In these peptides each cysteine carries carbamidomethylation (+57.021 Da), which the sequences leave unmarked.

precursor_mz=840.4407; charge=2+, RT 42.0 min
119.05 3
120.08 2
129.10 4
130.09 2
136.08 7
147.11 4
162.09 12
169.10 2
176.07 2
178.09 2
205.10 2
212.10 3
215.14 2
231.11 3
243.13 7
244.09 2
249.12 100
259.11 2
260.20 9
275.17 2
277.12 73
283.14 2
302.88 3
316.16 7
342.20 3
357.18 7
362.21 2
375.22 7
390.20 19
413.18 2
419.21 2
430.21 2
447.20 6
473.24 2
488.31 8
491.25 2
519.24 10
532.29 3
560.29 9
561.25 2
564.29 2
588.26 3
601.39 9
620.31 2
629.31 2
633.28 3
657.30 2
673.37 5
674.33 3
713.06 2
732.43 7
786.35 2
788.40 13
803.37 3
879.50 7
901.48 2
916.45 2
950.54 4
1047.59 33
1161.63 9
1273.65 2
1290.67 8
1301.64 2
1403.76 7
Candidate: (+26)-SYLENPAFMLLDLK (0.85)
Mass error: +1.7 ppm
Share of listed intensity explained: 84%
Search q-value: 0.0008
Protein's organism: Mus musculus
Ions assigned:
120.08	imm F
129.10	y1-H2O
130.09	y1-NH3
136.08	imm Y
147.11	y1
169.10	int PA
212.10	int NP
215.14	int LE-CO
243.13	int LE
244.09	int EN
249.12	a2
259.11	b2-H2O
260.20	y2
277.12	b2
283.14	int NPA
316.16	int PAF
342.20	int LLD
357.18	int LEN
362.21	a3
375.22	y3
390.20	b3
430.21	int NPAF
447.20	int PAFM
473.24	int MLLD
488.31	y4
491.25	a4
519.24	b4
560.29	int PAFML
601.39	y5
633.28	b5
673.37	int PAFMLL
732.43	y6
879.50	y7
950.54	y8
1047.59	y9
1161.63	y10
1273.65	y11-NH3
1290.67	y11
1403.76	y12

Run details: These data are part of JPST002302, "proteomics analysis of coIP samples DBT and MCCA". Source organism: Mus musculus. Experimental condition: genotype: wild type; treatment: anti-DBT antibody pull-down. The protein sample was treated with trypsin for digestion. Peptides were fragmented with HCD and the spectra were recorded on Q Exactive.